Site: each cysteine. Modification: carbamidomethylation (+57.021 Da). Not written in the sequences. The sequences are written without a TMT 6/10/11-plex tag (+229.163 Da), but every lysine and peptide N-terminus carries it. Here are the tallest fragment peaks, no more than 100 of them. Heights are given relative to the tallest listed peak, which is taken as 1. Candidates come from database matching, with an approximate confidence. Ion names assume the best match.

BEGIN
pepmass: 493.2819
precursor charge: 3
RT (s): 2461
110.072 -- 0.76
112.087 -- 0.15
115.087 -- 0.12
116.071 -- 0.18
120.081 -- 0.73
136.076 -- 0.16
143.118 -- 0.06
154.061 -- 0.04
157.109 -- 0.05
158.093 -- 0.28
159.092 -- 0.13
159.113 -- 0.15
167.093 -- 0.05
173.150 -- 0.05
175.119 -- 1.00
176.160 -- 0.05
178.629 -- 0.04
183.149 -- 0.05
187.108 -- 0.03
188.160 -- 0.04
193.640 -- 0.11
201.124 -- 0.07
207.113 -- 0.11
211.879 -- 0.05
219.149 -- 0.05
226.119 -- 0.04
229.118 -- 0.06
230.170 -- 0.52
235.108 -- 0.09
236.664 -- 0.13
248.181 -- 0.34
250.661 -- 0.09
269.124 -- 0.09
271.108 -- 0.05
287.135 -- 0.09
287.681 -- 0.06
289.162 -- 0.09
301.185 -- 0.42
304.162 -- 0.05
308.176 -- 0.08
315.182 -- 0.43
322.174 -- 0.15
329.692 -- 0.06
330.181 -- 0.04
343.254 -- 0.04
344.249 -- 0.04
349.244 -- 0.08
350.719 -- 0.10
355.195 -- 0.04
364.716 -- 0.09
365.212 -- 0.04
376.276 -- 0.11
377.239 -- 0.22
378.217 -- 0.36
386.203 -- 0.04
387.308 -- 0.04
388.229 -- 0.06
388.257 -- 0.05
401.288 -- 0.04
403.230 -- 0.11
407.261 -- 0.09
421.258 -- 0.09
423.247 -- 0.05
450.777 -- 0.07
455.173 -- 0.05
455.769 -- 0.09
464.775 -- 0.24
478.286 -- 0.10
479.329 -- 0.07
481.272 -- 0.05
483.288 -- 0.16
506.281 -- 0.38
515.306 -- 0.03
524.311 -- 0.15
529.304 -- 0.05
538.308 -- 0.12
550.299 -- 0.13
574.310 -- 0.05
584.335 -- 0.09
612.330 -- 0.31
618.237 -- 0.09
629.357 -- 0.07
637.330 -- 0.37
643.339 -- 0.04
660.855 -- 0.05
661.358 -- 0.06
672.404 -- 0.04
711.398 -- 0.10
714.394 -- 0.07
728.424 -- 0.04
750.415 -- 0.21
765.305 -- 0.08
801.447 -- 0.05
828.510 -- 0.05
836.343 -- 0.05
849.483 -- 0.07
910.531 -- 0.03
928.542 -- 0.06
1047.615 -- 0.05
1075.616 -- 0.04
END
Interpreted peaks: 112.087: imm R-NH3; 120.081: imm F; 157.109: y1-H2O; 158.093: y1-NH3; 175.119: y1; 193.640: b1^2; 201.124: internal LS; 207.113: internal SF-CO; 229.118: internal EV; 230.170: intact tag; 235.108: internal SF; 250.661: b2^2; 287.135: y2-NH3; 304.162: y2; 315.182: b3^2; 364.716: b4^2; 386.203: y3-NH3; 403.230: y3; 421.258: b5^2; 455.769: b6-H2O^2; 464.775: b6^2; 483.288: b2-NH3; 529.304: b7-H2O^2; 538.308: b7^2; 550.299: y4; 612.330: b3-NH3; 629.357: b3; 637.330: y5; 711.398: b4-NH3; 728.424: b4; 750.415: y6; 849.483: y7; 910.531: b6-H2O; 928.542: b6; 1047.615: a7; 1075.616: b7
Top hit: RNEVLSFVER (prob. 0.99)
Chemical formula: C62[13C]4H109N18[15N]O19
Theoretical neutral mass: 1476.8252 Da
Explained intensity: 49%
Bond coverage: 9 of 9
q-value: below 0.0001
Protein match: Methionine--tRNA ligase (metG, Q31P47)
Protein's organism: Synechococcus elongatus
Order not shown by the fragments: none

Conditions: The sample is from Synechococcus elongatus PCC 7942 = FACHB-805. enzyme=trypsin. Acquisition instrument: Q Exactive HF.